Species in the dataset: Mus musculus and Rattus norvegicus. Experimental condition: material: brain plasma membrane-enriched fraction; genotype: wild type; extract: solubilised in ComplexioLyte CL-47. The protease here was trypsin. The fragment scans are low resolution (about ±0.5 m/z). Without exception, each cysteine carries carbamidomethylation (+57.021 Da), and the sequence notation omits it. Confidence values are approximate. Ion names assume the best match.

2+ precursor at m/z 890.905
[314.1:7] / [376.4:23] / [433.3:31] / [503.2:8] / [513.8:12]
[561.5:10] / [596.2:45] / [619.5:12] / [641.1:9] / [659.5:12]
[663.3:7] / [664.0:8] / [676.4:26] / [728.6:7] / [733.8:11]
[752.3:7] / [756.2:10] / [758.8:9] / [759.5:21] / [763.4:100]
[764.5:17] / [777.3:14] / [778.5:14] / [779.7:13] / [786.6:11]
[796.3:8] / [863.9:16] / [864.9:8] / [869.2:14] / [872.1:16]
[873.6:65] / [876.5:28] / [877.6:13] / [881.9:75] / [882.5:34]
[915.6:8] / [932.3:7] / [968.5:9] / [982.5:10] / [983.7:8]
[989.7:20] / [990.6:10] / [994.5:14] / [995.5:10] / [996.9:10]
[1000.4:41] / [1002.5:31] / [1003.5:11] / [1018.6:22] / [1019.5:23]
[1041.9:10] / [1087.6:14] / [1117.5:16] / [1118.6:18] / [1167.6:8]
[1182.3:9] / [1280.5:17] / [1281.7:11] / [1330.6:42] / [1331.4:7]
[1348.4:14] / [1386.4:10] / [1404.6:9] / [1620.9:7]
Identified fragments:
* 376.4 = y3 +SNR
* 596.2 = y5 +GY
* 759.5 = y6 +Y
* 1002.5 = y8 +NE
* 1117.5 = y9 +D
* 1280.5 = y10 +Y
* 641.1 = y10²⁺
* 733.8 = y11²⁺ +W
* 777.3 = y12²⁺ +S
* 314.1 = b3 +LIS
* 663.3 = b5 +WY
* 1404.6 = b11
* 1167.6 = b9-NH3
* 1281.7 = y10 13C
Assignment: LISWYDNEYGYSNR isolated at M+1
Confidence: 90%
PTMs: none
Theoretical neutral mass: 1778.7900 Da
Bond coverage: 8 of 13
Neutral mass: 1779.795 Da (M+1 peak)
Order not shown by the fragments: N7-E8, G10-Y11, S12-R14